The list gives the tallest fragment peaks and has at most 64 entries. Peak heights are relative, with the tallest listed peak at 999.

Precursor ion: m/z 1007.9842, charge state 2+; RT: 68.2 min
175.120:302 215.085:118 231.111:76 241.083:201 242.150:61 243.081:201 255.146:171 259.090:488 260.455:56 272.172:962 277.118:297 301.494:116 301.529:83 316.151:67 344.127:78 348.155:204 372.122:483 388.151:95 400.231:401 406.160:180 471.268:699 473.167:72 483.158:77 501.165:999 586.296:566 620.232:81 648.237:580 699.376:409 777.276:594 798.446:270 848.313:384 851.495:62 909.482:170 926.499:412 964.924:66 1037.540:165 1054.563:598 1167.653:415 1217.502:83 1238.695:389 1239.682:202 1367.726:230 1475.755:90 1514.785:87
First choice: C[Pyro-carbamidomethyl]VEEFEALQQVLDAQPR
ID confidence: likely, 75%
Precursor neutral mass: 2013.954 Da
Fragment ions: {"y(1)": 175.120, "y(2)": 272.172, "y(3)": 400.231, "y(4)": 471.268, "y(5)": 586.296, "y(6)": 699.376, "y(7)": 798.446, "y(8)": 926.499, "y(9)": 1054.563, "y(10)": 1167.653, "y(11)": 1238.695, "y(12)": 1367.726, "y(13)": 1514.785, "b(2)": 243.081, "b(3)": 372.122, "b(4)": 501.165, "b(5)": 648.237, "b(6)": 777.276, "b(7)": 848.313, "b(10)": 1217.502, "y(2)-NH3": 255.146, "y(8)-NH3": 909.482, "y(9)-NH3": 1037.540, "b(4)-H2O": 483.158, "a(2)": 215.085, "a(3)": 344.127, "a(4)": 473.167, "int. EE-H2O": 241.083, "int. LQ": 242.150, "int. EE": 259.090, "int. EF": 277.118, "int. FEA": 348.155, "int. EEF-H2O": 388.151, "int. EEF": 406.160}

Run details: The material is from Streptomyces peucetius subsp. caesius. The sample was digested using trypsin. Instrument and fragmentation method: Q Exactive HF, HCD.